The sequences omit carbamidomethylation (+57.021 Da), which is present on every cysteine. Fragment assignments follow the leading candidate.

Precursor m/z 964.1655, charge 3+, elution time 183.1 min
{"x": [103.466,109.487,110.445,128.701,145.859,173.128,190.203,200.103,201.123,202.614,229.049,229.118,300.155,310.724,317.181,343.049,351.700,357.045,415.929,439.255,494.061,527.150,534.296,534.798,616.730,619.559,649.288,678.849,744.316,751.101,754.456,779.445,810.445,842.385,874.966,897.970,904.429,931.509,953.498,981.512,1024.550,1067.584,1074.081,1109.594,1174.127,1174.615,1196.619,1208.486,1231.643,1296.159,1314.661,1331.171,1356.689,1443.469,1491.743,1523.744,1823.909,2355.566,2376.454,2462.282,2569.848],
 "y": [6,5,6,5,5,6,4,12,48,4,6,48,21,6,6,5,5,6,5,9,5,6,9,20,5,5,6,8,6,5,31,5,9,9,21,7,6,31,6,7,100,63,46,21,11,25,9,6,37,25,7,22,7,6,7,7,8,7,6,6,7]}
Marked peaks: 200.103: int. AQ, 201.123: a2, 229.118: b2, 300.155: b3, 534.296: y11²⁺, 534.798: y11²⁺+i, 754.456: y8, 810.445: y16²⁺, 842.385: b8, 874.966: y17²⁺, 931.509: y18²⁺, 953.498: y10-NH3, 1024.550: y19²⁺, 1067.584: y11, 1074.081: y20²⁺, 1109.594: y21²⁺, 1174.127: y22²⁺, 1196.619: y12, 1231.643: y23²⁺, 1331.171: y25²⁺, 2462.282: y23
First choice: DLAQDEAVWLERGPLEPSEPAVVAAAR selected as M+1
Match probability: 90%
Runners-up: none close
Mods: none; Molecular formula: C127H201N35O42; Calculated monoisotopic mass: 2888.4668 Da; Intensity explained: 68%; Order not fixed by the main ion series: D1-L2, R12-L15, P17-E19, P20-R27

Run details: Species of origin: Homo sapiens. Conditions of this sample: material: cells; strain: 143B.TK- and its rho0 derivative (mixed); method: SILAC labelling, Q Exactive; silac mix: rho0 cells versus parental 143B.TK- cells. Digestion was done with trypsin. Dissociation method: HCD.